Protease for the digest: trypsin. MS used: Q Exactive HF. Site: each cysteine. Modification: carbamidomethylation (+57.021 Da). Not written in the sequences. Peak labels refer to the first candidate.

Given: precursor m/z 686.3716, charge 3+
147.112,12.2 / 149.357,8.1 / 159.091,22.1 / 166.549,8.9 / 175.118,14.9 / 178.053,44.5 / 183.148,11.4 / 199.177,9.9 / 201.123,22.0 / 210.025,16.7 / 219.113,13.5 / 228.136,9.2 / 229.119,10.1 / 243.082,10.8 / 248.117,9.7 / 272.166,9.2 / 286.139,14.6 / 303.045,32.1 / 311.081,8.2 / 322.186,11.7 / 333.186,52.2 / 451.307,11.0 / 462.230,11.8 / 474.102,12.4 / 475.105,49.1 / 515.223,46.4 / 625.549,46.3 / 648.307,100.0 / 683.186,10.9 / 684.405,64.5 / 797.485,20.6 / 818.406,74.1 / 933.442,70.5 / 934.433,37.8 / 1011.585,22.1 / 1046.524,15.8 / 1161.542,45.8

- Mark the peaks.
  {"y(1)+": 175.118, "y(3)+": 333.186, "y(4)+": 462.230, "y(5)+": 648.307, "y(7)+": 818.406, "y(8)+": 933.442, "y(9)+": 1046.524, "y(10)+": 1161.542, "b(6)+": 684.405, "b(7)+": 797.485, "b(9)+": 1011.585, "b(4)-H2O+": 451.307, "LS internal": 201.123, "NI internal": 228.136, "DI internal": 229.119, "IDG internal": 286.139, "immonium W": 159.091}

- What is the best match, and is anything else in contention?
  1. KNILSQIVDIDGIWEGTR	0.99

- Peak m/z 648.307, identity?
  That's y(5)+ at m/z 648.307, in other words the last 5 residues (WEGTR), charge 1+.

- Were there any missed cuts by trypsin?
  1, C-terminal to K1.

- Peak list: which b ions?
  b6, b7 and b9.